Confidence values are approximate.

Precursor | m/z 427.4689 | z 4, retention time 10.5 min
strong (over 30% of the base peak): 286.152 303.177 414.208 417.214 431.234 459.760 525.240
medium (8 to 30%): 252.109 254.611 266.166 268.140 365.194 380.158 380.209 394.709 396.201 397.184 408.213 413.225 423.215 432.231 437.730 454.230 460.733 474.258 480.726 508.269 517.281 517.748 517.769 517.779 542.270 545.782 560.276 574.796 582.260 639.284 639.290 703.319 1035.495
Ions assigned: y3-NH3 = 414.208 | y3 = 431.234 | y2-NH3 = 286.152 | b7++ = 417.214 | y2 = 303.177 | y4 = 560.276 | b3 = 365.194 | y3-H2O = 413.225 | y4-H2O = 542.270 | internal-PNEL = 454.230 | b10++ = 545.782 | y8++ = 437.730 | prec-NH3++++ = 423.215 | b7-H2O++ = 408.213 | b9++ isotope = 517.779 | b9++ = 517.281 | internal-NH = 252.109 | b9-H2O++ = 508.269
Possible sequences: {"INHKPNELSGGEQQR": "99%"}
Mods: none | Chemical formula: C70H115N25O25 | Bonds covered: 7 of 14 | From protein: ABC transporter-like protein (NU08_3608, A0A444VUD7) | Residues: 206-220 | Neutral mass: 1705.846 Da

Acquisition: Sample origin: Flavobacterium sp. F52. Experimental condition: strain: DSM2064 (UW101); material: whole cells; medium: minimal A medium with xyloglucan. The peptides come from proteins digested with trypsin. Acquisition was done on Orbitrap Fusion.